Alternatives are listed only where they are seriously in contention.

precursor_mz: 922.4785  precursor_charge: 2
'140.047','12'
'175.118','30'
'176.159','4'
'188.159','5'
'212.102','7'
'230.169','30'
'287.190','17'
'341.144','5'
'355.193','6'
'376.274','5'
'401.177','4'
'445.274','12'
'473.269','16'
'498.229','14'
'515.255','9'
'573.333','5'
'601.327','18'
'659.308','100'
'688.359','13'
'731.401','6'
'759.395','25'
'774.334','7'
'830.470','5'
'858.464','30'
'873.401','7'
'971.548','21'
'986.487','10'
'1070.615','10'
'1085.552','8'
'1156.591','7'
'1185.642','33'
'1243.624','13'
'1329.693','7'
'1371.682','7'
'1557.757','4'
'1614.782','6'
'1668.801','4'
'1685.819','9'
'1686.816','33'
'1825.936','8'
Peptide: (tmt)-GWQSAVLVDGSPNER
Certainty: very strong, 99%
Monoisotopic mass: 1842.9427 Da
Precursor mass error: -0.1 ppm
Cleavages seen: 11 of 14
Protein match: Large ribosomal subunit protein uL4m (NEMVEDRAFT_v1g238704, A7RJ96)
Precursor neutral mass: 1842.942 Da
Order not fixed by the main ion series: G10-S11, P12-E14
Peak labels:
175.12 → y(1)
515.26 → y(4)
659.31 → y(6)
774.33 → y(7)
873.40 → y(8)
986.49 → y(9)
1085.55 → y(10)
1156.59 → y(11)
1243.62 → y(12)
1371.68 → y(13)
1557.76 → y(14)
287.19 → b(1)
473.27 → b(2)
601.33 → b(3)
688.36 → b(4)
759.40 → b(5)
858.46 → b(6)
971.55 → b(7)
1070.62 → b(8)
1185.64 → b(9)
1329.69 → b(11)
401.18 → y(3)-NH3
498.23 → y(4)-NH3
445.27 → a(2)
573.33 → a(3)
731.40 → a(5)
830.47 → a(6)
212.10 → PN internal
341.14 → PNE internal
230.17 → intact tag

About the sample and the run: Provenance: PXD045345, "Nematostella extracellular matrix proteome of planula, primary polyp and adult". organism=Nematostella vectensis. The sample: material: decellularized mesoglea (extracellular matrix). Digestion was done with trypsin. Mass spectrometer: Q Exactive.